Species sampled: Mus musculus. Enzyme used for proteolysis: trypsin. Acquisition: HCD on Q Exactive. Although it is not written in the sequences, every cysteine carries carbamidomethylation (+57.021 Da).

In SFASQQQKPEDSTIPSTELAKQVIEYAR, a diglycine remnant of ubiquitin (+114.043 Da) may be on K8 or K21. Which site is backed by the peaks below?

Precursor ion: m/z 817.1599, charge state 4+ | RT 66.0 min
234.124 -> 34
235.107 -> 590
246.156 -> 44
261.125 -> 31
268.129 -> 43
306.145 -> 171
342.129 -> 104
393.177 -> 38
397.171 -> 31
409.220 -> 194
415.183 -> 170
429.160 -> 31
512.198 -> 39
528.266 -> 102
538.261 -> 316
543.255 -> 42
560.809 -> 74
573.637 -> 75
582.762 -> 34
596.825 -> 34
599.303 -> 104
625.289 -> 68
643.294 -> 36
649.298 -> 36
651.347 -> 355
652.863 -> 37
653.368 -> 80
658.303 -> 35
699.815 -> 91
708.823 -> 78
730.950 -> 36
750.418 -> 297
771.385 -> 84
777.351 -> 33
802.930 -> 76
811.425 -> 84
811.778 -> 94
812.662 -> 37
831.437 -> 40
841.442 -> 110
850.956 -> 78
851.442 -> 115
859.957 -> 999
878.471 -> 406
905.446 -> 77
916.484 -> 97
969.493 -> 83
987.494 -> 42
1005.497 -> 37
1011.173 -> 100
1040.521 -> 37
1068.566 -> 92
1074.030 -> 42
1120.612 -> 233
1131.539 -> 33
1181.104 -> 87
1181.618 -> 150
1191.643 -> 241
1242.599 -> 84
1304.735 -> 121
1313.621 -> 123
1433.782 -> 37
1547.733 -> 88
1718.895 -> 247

Placement on K21 fits y14²⁺ at 859.957, y9 at 1191.643 and y14 at 1718.895; placement on K8 does not. K21 is the site: SFASQQQKPEDSTIPSTELAK[+114.0429]QVIEYAR.

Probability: 99%
Fragment ions: 235.107 = b2, 246.156 = y2, 261.125 = y4-NH3²⁺, 306.145 = b3, 342.129 = internal-PED, 393.177 = b4, 409.220 = y3, 415.183 = internal-PSTE, 429.160 = internal-PEDS, 528.266 = internal-PSTEL, 538.261 = y4, 560.809 = y8²⁺, 573.637 = y14³⁺, 599.303 = internal-PSTELA, 643.294 = internal-PEDSTI, 649.298 = b6, 651.347 = y5, 652.863 = y10²⁺, 658.303 = b12-H2O²⁺, 708.823 = b13-H2O²⁺, 750.418 = y6, 777.351 = b7, 811.425 = y13²⁺, 812.662 = precursor-H2O⁴⁺, 850.956 = y14-H2O²⁺, 851.442 = y14-NH3²⁺, 859.957 = y14²⁺, 878.471 = y7, 905.446 = b8, 916.484 = y15²⁺, 987.494 = y25³⁺, 1011.173 = y26³⁺, 1120.612 = y8, 1131.539 = b10, 1181.104 = y20²⁺, 1191.643 = y9, 1304.735 = y10, 1433.782 = y11, 1547.733 = b14, 1718.895 = y14